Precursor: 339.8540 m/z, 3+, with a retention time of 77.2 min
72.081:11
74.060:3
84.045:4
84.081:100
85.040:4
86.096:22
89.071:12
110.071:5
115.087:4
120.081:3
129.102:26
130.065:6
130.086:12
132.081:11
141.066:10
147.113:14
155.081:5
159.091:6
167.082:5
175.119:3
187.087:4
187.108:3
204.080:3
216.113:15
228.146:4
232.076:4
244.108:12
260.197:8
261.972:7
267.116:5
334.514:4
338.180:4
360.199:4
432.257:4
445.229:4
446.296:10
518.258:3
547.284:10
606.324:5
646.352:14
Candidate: KGWVDREK
Posterior probability: 99%
Elemental formula: C45H72N14O13
Theoretical neutral mass: 1016.5403 Da
Precursor mass error: -0.2 ppm
Explained intensity: 52%
Bond coverage: 5 of 7
Precursor neutral mass: 1016.540 Da
Explained peaks: y1 147.113, y1++ 74.060, y3 432.257, y4 547.284, y5 646.352, y7++ 445.229, y1-H2O 129.102, y1-NH3 130.086, immonium V 72.081, immonium E-H2O 84.045, immonium K-NH3 84.081, immonium W 159.091

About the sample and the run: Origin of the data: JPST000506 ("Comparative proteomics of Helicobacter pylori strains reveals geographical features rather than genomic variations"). Recorded for this sample: organism: Helicobacter pylori. The protease used was trypsin.